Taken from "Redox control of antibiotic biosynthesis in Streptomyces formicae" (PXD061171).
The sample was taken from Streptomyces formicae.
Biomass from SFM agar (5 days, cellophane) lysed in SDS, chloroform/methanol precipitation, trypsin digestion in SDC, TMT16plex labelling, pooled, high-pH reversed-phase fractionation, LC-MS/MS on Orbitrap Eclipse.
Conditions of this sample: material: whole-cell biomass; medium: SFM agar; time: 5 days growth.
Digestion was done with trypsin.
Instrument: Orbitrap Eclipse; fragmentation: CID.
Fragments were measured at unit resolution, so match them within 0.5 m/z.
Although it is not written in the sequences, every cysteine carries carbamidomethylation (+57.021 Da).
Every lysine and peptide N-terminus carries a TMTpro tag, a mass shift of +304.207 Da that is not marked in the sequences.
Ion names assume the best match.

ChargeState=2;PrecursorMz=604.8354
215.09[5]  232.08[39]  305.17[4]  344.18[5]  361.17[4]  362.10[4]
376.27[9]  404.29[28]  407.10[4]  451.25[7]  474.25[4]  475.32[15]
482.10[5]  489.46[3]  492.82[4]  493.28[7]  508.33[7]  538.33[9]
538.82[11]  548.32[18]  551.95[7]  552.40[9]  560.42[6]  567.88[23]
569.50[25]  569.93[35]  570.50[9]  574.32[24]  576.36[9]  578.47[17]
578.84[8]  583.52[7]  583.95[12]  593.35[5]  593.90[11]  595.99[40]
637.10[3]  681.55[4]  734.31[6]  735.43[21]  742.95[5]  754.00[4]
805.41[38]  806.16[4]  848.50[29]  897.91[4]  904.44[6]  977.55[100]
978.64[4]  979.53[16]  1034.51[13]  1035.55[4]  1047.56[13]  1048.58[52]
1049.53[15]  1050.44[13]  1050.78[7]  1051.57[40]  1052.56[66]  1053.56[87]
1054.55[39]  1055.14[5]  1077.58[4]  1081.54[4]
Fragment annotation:
| m/z | ion |
|---|---|
| 232.08 | y2 +GR |
| 361.17 | y3 +E |
| 474.25 | y4 +L |
| 734.31 | y6 +EM |
| 805.41 | y7 +A |
| 404.29 | b1 +V |
| 475.32 | b2 +A |
| 735.43 | b4 +EM |
| 848.50 | b5 +L |
| 977.55 | b6 +E |
| 1034.51 | b7 +G |
| 215.09 | y2-NH3 |
| 344.18 | y3-NH3 |
| 376.27 | a1 |
| 576.36 | a3 |
| 595.99 | p-H2O^2+ |
| 978.64 | b6 iso1 |
| 1035.55 | b7 iso1 |
Peptide call: VAEMLEGR (confidence 0.99)
Modified residues: only the fixed ones
Calculated mass: 1207.6555 Da